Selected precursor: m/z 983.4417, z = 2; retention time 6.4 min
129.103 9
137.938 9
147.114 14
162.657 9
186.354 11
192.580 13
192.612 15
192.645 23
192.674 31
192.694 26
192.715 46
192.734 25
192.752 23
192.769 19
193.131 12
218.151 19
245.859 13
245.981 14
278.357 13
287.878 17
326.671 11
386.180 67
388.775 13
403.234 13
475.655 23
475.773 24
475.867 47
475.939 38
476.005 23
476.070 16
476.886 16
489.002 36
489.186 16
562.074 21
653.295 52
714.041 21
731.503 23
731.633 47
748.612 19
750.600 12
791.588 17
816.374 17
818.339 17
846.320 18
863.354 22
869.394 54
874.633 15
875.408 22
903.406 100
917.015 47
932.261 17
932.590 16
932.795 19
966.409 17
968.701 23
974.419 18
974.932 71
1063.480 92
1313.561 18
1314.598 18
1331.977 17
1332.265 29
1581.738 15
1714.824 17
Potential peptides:
* RNDGQASSSPPSESM[Dioxidation]GQAK (0.40)
Peak annotations: 903.406 (b9); 1063.480 (y10); 974.932 (precursor-NH3^2); 386.180 (b3); 653.295 (y6); 875.408 (a9); 218.151 (y2); 1313.561 (b13); 974.419 (precursor-H2O^2); 816.374 (b8); 966.409 (y9); 147.114 (y1); 403.234 (y4); 129.103 (y1-H2O)

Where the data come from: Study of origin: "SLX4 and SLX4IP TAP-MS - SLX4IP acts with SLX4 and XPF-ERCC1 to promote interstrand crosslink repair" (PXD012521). The biological source of the sample is Homo sapiens. Digested with trypsin. Tandem mass spectra were obtained on Q Exactive by means of HCD fragmentation.